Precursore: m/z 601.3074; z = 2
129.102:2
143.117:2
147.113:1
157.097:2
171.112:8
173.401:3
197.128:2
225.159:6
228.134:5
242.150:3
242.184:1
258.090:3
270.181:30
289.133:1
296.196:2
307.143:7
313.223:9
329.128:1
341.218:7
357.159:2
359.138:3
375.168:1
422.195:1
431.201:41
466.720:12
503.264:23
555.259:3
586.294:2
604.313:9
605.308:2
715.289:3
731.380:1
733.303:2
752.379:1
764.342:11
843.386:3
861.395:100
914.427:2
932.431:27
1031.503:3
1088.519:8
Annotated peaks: 147.11 -> y1 | 307.14 -> y2 | 503.26 -> y4 | 604.31 -> y5 | 764.34 -> y6 | 861.40 -> y7 | 431.20 -> y7 2+ | 932.43 -> y8 | 466.72 -> y8 2+ | 1031.50 -> y9 | 1088.52 -> y10 | 171.11 -> b2 | 270.18 -> b3 | 341.22 -> b4 | 129.10 -> y1-H2O | 289.13 -> y2-H2O | 843.39 -> y7-H2O | 422.20 -> y7-H2O 2+ | 914.43 -> y8-H2O | 143.12 -> a2 | 242.18 -> a3 | 313.22 -> a4 | 157.10 -> int. GV | 197.13 -> int. PV | 228.13 -> int. GVA | 258.09 -> int. PC(+57.02) | 329.13 -> int. APC(+57.02) | 357.16 -> int. PVC(+57.02) | 359.14 -> int. PC(+57.02)T | 555.26 -> int. PC(+57.02)TPV | 715.29 -> int. PC(+57.02)TPVC(+57.02)
Peptide call: LGVAPC(+57.02)TPVC(+57.02)K (0.99)
Elemental formula: C51H88N14O15S2; Calculated mass: 1200.5995 Da; Share of listed intensity explained: 93%; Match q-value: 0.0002; Observed mass: 1200.600 Da

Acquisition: Sample from Ferrimicrobium acidiphilum DSM 19497. Conditions of this sample: run type: fraction series; strain: DSM 19497; material: cells; fraction: basic reverse phase fraction 07. The peptides result from digestion with trypsin. Acquisition: HCD on Orbitrap Fusion.